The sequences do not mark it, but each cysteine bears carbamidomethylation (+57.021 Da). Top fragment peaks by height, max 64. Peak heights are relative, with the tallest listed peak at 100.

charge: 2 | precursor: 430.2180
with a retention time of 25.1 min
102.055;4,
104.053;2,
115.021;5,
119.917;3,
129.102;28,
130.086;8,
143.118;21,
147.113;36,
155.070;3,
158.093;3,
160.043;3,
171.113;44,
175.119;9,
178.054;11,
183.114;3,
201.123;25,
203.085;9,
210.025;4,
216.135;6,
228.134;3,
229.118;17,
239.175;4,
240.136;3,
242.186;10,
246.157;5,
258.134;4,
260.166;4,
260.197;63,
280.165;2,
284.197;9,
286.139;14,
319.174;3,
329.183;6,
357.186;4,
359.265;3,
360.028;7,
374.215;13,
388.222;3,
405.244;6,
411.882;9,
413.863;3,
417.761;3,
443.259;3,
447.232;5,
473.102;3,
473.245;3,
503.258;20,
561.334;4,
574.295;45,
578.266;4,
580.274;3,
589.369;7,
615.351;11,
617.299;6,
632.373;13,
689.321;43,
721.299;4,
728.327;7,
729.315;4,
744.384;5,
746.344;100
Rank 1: LGDAEQAR
Confidence in the match: 99%
Modified residues: none | Elemental formula: C34H58N12O14 | Error: +2.2 ppm | Backbone bonds with an ion: 7 of 7
Annotation: 746.344 = y7 | 574.295 = y5 | 171.113 = b2 | 689.321 = y6 | 143.118 = a2 | 503.258 = y4 | 286.139 = b3 | 374.215 = y3 | 175.119 = y1 | 728.327 = y7-H2O | 246.157 = y2 | 102.055 = Imm-E | 357.186 = y3-NH3 | 729.315 = y7-NH3 | 158.093 = y1-NH3

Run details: Cleavage enzyme: trypsin. The measurements used Q Exactive as the mass spectrometer and HCD for fragmentation.